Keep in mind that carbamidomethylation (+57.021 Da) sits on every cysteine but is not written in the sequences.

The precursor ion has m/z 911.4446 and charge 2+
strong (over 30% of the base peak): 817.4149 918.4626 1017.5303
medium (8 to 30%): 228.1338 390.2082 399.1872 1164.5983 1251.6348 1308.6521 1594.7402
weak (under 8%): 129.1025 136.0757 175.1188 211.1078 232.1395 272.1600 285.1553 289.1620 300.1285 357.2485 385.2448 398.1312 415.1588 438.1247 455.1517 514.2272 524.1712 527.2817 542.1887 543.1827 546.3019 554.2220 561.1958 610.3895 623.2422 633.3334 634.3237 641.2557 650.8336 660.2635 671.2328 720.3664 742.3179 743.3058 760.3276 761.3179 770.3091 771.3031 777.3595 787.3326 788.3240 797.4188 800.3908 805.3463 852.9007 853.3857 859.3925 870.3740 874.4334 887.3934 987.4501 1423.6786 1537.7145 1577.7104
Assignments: y1 (175.1188), b2-17 (211.1078), b2 (228.1338), y2 (232.1395), b3 (285.1553), y3 (289.1620), int. QGN (300.1285), y4 (390.2082), int. QGND (415.1588), b5 (514.2272), y6 (546.3019), b6-17 (554.2220), y7 (633.3334), b7-17 (641.2557), y8 (720.3664), b8-18 (787.3326), b8-17 (788.3240), y9-17 (800.3908), b8 (805.3463), y9 (817.4149), y18-18^2 (852.9007), y18-17^2 (853.3857), b9-17 (887.3934), y10 (918.4626), b10-18 (987.4501), y11 (1017.5303), y12 (1164.5983), y13 (1251.6348), y14 (1308.6521), y15 (1423.6786), y16 (1537.7145), y17-17 (1577.7104), y17 (1594.7402)
Shortlist:
- VQGNDGSFVTPSSGVTGGR	99%
Mods: none
Calculated mass: 1820.8653 Da
Precursor mass error: +5.1 ppm
Share of listed intensity explained: 77%
Bonds covered: 16 of 18
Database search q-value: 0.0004
Measured neutral mass: 1820.875 Da
Peptide ends: one end was not made by the enzyme
Residues whose order the peaks leave open: V1-Q2, G14-V15

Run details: Protease used: trypsin. Fragmentation = HCD.